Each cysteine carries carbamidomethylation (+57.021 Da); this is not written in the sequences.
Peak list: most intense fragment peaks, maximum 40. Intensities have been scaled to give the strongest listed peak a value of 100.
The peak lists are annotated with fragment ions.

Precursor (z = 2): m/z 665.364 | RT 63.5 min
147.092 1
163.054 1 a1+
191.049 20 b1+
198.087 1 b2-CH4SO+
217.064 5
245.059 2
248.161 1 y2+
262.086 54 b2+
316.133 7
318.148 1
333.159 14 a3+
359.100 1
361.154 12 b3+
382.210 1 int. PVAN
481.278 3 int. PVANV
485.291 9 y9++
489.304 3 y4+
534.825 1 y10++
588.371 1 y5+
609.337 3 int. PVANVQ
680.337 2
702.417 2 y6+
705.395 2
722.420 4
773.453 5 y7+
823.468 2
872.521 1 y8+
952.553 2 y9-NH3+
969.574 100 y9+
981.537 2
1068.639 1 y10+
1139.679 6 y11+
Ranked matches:
  [Carbamyl]-M[Oxidation]AVPVANVQITK - 90%
Chemical formula: C57H100N16O18S | Calculated monoisotopic mass: 1328.7122 Da | Cleavages seen: 9 of 11 | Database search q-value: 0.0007 | Taxon: Dehalococcoides mccartyi | Stretches of unproven order: Q9-I10, T11-K12

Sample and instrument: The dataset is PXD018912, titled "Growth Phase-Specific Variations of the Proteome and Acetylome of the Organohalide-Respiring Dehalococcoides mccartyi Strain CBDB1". The sample was sourced from Dehalococcoides mccartyi CBDB1. Urea lysis with freeze/thaw and sonication, DTT/IAA, trypsin digestion, C18 desalting; acetyl-lysine peptides enriched with PTMScan antibody beads; nanoLC C18 100 min gradient, Orbitrap Fusion or Q Exactive HF, HCD data-dependent acquisition. The sample: strain: CBDB1; material: cells; medium: carbonate-buffered synthetic medium with acetate, hydrogen and 1,2,3-trichlorobenzene. Digestion was done with trypsin.